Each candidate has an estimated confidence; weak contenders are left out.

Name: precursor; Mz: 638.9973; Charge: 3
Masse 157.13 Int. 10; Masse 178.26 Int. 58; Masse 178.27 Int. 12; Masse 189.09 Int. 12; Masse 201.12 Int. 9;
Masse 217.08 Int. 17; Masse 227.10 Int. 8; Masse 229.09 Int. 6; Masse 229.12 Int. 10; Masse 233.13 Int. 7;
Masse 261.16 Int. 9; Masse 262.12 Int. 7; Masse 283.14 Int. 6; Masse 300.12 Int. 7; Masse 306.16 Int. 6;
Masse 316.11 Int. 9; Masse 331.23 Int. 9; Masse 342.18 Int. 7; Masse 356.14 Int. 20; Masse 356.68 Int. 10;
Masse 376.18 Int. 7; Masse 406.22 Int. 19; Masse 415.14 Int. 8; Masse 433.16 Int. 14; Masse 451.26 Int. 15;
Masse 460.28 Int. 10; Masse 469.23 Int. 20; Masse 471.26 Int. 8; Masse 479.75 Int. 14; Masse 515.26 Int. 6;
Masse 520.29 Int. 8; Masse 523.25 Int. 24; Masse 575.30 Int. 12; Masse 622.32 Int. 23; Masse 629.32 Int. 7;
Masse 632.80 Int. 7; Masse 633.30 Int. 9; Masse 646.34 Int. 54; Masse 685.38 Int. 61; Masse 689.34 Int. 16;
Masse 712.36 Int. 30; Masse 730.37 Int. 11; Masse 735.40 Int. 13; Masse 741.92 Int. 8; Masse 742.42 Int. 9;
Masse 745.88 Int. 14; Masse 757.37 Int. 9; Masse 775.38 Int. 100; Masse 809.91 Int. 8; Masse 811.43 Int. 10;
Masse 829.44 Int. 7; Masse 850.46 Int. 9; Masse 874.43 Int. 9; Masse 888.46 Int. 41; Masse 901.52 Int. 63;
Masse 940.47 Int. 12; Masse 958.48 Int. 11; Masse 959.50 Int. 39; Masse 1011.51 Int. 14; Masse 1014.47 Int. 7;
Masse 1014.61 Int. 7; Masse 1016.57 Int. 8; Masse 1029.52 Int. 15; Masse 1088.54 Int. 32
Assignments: a2 (189.09) | b2 (217.08) | b3-H2O (300.12) | PEE internal (356.14) | b4-H2O (415.14) | b4 (433.16) | y8^2 (451.26) | LPEE internal (469.23) | y4 (520.29) | y12^2 (685.38) | b13-H2O^2 (689.34) | y13^2 (741.92) | y13^2+i (742.42) | y8 (901.52) | y9 (1014.61)
Likeliest peptide: DTTDLPEELPGVKPFTR
Match probability: 90%
Mods: none
Monoisotopic mass: 1913.9735 Da
Mass error: -1.8 ppm
Bond coverage: 6 of 16
Residues whose order the peaks leave open: D1-T2, T3-D4, P6-E8, P10-K13, P14-R17
Probably mixed in: QTLQSATVEAIEADEAIK (3+), giving y3 (331.23) | y4 (460.28) | b4 (471.26) | y5 (575.30) | b6 (629.32) | y6 (646.34) | b7 (730.37) | y7 (775.38) | b8 (829.44) | y8 (888.46) | b9 (958.48) | y9 (959.50) | b10 (1029.52) | y10 (1088.54)

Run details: Digestion: trypsin. Fragmentation: HCD; instrument: Orbitrap Fusion Lumos.